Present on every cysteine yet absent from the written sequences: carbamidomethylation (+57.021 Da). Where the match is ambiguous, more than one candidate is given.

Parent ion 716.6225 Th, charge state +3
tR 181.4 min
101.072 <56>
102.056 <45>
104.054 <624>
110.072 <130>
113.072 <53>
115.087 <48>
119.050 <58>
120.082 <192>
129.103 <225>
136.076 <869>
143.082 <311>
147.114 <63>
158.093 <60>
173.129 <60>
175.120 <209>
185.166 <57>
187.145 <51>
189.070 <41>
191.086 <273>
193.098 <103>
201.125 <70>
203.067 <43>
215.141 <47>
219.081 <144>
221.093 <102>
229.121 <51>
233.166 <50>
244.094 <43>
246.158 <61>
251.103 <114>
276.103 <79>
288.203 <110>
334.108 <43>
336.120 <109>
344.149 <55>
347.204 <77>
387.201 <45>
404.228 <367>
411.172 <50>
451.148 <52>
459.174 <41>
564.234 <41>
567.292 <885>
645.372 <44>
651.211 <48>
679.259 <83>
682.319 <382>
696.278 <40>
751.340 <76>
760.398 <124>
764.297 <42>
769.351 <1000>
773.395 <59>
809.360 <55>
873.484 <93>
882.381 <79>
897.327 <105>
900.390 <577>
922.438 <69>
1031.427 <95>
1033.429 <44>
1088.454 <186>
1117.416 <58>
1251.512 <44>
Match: SMGYDDLDYGMMSDYGTAR, probability 99%
PTMs: none
Elemental formula: C89H130N22O34S3
Calculated monoisotopic mass: 2146.8282 Da
Share of listed intensity explained: 75%
Source protein: Catenin delta-1 (CTNND1, O60716)
Residues: 288-306
Organism: Homo sapiens
Observed mass: 2146.846 Da
Stretches of unproven order: S1-M2, Y4-D8
Peak identities:
175.120: y1
246.158: y2
347.204: y3
404.228: y4
567.292: y5
682.319: y6
769.351: y7
900.390: y8
1031.427: y9
1088.454: y10
1251.512: y11
219.081: b2
276.103: b3
897.327: b8
1117.416: b10
158.093: y1-NH3
387.201: y4-NH3
751.340: y7-H2O
882.381: y8-H2O
651.211: b6-H2O
764.297: b7-H2O
191.086: a2
189.070: internal MG
193.098: internal GY-CO
201.125: internal DL-CO
203.067: internal SD
221.093: internal GY
229.121: internal DL
334.108: internal MSD
336.120: internal GYD
344.149: internal DDL
451.148: internal GYDD
459.174: internal DDLD
104.054: M immonium
136.076: Y immonium

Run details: The sample comes from Homo sapiens. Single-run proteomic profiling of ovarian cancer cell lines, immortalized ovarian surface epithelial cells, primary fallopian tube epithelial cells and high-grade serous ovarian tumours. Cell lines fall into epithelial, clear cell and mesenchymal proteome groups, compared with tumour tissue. Sample details: material: cell line; strain: OVCA433. Proteins were digested with trypsin. Peptide fragmentation: HCD.